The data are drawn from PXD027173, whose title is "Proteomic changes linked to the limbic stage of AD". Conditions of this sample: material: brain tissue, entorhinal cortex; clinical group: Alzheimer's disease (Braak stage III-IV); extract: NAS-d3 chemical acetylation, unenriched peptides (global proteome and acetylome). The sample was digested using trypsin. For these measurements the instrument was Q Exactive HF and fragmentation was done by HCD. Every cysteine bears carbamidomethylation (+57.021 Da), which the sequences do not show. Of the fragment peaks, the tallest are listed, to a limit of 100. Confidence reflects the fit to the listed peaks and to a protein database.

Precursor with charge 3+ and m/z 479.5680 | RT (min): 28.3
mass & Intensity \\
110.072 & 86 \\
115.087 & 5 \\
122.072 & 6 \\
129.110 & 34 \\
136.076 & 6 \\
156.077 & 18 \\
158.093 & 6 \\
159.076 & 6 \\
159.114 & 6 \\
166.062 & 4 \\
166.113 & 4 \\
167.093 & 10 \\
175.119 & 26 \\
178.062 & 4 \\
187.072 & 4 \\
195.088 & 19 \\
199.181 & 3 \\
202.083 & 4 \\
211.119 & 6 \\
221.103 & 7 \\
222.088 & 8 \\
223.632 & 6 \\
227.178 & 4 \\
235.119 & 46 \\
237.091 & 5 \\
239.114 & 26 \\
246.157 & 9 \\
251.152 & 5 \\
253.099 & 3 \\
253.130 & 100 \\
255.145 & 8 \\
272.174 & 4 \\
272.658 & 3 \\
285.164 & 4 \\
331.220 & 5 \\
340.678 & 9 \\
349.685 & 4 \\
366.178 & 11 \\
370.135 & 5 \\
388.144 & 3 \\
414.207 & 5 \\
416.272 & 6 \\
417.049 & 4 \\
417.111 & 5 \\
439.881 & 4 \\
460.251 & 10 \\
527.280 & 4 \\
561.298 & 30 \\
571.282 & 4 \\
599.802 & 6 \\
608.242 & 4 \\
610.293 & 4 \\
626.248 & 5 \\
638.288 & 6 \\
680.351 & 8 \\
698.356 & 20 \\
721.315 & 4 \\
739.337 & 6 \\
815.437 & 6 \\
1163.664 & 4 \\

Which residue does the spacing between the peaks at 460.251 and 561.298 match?
Between the peaks lies a gap of 101.047, matching threonine (T), for which the residue mass is 101.048.

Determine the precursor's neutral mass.
The neutral mass is 1435.682 Da, from (m/z − 1.00728) × 3.

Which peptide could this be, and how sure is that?
THDASNIHTSTPR - almost certain

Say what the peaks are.
* 110.072 = Imm-H
* 158.093 = y1-17
* 159.076 = AS internal
* 175.119 = y1
* 187.072 = DA internal
* 202.083 = SN internal
* 211.119 = a2
* 221.103 = b2-18
* 239.114 = b2
* 251.152 = IH internal
* 255.145 = y2-17
* 272.174 = y2
* 340.678 = y6-18^2
* 349.685 = y6^2
* 388.144 = DASN internal
* 460.251 = y4
* 561.298 = y5
* 608.242 = b6-18
* 626.248 = b6
* 680.351 = y6-18
* 698.356 = y6
* 739.337 = b7

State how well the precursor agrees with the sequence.
+1.2 ppm, based on a calculated m/z of 479.5674.

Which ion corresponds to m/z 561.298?
The signal at m/z 561.298 corresponds to y5, namely the last 5 residues (TSTPR), charge 1+.